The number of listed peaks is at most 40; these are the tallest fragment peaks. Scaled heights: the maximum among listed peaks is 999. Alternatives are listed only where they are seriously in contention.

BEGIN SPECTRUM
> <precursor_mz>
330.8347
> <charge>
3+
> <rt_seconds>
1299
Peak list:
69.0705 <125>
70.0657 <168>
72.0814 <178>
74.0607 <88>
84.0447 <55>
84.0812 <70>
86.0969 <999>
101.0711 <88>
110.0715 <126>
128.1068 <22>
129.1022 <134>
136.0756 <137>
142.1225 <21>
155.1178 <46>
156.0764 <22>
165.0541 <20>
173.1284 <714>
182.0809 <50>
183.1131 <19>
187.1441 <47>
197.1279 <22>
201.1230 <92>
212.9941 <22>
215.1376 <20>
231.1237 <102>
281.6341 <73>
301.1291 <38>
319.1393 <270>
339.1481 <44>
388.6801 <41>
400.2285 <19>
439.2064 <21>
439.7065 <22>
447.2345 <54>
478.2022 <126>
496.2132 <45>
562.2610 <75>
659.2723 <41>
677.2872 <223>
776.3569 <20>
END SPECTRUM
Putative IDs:
#1 ITVDDKHY, 99%
Modifications: none
Theoretical neutral mass: 989.4818 Da
Precursor mass error: +0.5 ppm
Intensity explained: 78%
Observed mass: 989.482 Da
Termini: one end was not made by the enzyme
Peaks accounted for: 72.0814 [imm(V)], 74.0607 [imm(T)], 84.0812 [imm(K-NH3)], 86.0969 [imm(L/I)], 110.0715 [imm(H)], 136.0756 [imm(Y)], 173.1284 [internal TV-CO], 182.0809 [y1], 183.1131 [internal TV-H2O], 187.1441 [a2], 197.1279 [b2-H2O], 201.1230 [internal TV], 215.1376 [b2], 281.6341 [y4++], 301.1291 [y2-H2O], 319.1393 [y2], 339.1481 [y5++], 388.6801 [y6++], 439.2064 [y7++], 439.7065 [y7++ isotope], 447.2345 [y3], 496.2132 [internal DDKH], 562.2610 [y4], 659.2723 [y5-H2O], 677.2872 [y5], 776.3569 [y6]

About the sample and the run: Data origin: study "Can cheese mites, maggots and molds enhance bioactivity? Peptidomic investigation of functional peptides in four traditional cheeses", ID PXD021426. The study's record names Bos taurus and Ovis aries. Sample details: material: cheese; extract: water extract, Folch upper phase, C18 SPE peptides. Enzyme used for proteolysis: trypsin. Data acquired on Q Exactive.